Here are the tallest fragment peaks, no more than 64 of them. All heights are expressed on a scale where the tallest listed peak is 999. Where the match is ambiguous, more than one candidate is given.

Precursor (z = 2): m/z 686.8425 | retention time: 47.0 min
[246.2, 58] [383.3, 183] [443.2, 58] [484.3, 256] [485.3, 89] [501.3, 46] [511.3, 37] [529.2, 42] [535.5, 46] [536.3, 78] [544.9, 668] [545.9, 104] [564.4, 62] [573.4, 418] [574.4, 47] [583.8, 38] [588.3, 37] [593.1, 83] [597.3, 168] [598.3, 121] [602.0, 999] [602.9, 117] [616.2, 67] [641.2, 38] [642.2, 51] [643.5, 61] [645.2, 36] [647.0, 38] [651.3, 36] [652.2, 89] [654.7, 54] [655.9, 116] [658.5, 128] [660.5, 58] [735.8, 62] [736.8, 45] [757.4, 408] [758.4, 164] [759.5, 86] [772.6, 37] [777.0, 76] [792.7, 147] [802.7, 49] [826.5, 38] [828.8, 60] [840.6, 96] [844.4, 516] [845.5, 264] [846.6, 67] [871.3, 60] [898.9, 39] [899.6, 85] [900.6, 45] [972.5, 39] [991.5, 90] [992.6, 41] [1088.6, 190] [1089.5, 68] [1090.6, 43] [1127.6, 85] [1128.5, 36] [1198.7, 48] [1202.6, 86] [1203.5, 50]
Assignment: GLGGPFSC[+57.0215]LTHAR
Confidence: 99%
Calculated mass: 1371.6718 Da; Share of listed intensity explained: 69%; Bonds covered: 12 of 12; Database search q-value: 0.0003; Protein match: Glutaryl-CoA dehydrogenase, mitochondrial (GCDH, A0A8V0X9H4); Organism: Gallus gallus; Neutral mass: 1371.670 Da; Stretches of unproven order: none
Fragment matches: 246.2 -> y2; 383.3 -> y3; 484.3 -> y4; 597.3 -> y5; 757.4 -> y6; 844.4 -> y7; 991.5 -> y8; 1088.6 -> y9; 544.9 -> y9²⁺; 573.4 -> y10²⁺; 1202.6 -> y11; 602.0 -> y11²⁺; 658.5 -> y12²⁺; 529.2 -> b6; 616.2 -> b7; 1127.6 -> b11; 1198.7 -> b12; 826.5 -> y7-H2O; 511.3 -> b6-H2O; 972.5 -> b10-H2O; 501.3 -> a6; 588.3 -> a7; 485.3 -> y4 13C; 758.4 -> y6 13C; 845.5 -> y7 13C; 992.6 -> y8 13C; 1089.5 -> y9 13C; 1203.5 -> y11 13C

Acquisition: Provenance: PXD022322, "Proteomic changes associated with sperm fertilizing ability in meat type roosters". The analysed material came from Gallus gallus. Conditions of this sample: material: spermatozoa. Digestion was done with trypsin. The mass spectrometer used for acquisition was LTQ Orbitrap Velos. Fragment m/z values are accurate only to about 0.5.